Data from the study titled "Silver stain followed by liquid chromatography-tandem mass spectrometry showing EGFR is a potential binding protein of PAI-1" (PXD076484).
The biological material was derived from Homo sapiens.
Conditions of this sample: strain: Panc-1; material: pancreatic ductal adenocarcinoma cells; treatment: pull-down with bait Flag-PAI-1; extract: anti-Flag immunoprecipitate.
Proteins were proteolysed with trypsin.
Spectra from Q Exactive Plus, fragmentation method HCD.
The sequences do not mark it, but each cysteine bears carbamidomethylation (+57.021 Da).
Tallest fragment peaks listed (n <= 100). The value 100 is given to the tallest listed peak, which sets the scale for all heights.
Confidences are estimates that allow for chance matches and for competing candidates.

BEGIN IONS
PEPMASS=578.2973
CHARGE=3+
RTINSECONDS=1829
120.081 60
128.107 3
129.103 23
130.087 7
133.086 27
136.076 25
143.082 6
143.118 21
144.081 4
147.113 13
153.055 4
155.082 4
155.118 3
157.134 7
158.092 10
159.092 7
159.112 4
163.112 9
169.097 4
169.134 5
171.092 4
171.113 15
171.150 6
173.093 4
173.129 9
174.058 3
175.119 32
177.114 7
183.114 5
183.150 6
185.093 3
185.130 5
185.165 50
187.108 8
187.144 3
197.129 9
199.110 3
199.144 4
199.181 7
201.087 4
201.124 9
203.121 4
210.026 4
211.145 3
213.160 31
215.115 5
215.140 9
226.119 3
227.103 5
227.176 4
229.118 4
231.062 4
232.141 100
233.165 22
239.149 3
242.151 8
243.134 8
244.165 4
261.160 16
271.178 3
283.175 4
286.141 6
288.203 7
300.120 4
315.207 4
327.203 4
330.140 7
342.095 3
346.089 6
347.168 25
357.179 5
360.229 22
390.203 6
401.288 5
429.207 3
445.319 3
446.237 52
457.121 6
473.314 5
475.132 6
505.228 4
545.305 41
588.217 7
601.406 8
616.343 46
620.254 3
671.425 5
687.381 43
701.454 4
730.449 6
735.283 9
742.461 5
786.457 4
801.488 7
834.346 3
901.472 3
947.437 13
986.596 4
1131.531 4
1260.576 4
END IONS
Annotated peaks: 175.119 -> y1 +R | 232.141 -> y2 +G | 347.168 -> y3 +D | 446.237 -> y4 +V | 545.305 -> y5 +V | 616.343 -> y6 +A | 687.381 -> y7 +A | 786.457 -> y8 +V | 901.472 -> y9 +D | 1131.531 -> y11 +DD | 1260.576 -> y12 +E | 213.160 -> b2 +VI | 360.229 -> b3 +F | 473.314 -> b4 +L | 947.437 -> b8 | 158.092 -> y1-17 | 215.115 -> y2-17 | 330.140 -> y3-17 | 429.207 -> y4-17 | 185.165 -> a2 | 445.319 -> a4 | 143.082 -> AA internal | 143.118 -> VA-28 internal | 171.113 -> VA internal | 171.150 -> VV-28 internal | 199.144 -> VV internal | 215.140 -> LE-28 internal | 231.062 -> DD internal | 233.165 -> IF-28 internal | 242.151 -> VAA internal | 243.134 -> LE internal | 261.160 -> IF internal | 286.141 -> DVA internal | 346.089 -> DDD internal | 357.179 -> DVAA internal | 390.203 -> FLE internal | 475.132 -> EDDD internal | 505.228 -> FLED internal | 120.081 -> immonium F
Putative peptide: VIFLEDDDVAAVVDGR
Confidence: very high, 99%
PTMs: none | Mass error: +1.2 ppm | Matched intensity: 66% | Cleavages seen: 13 of 15 | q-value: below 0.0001 | Source protein: Glutamine--fructose-6-phosphate aminotransferase [isomerizing] 1 (GFPT1, Q06210) | Taxon: Homo sapiens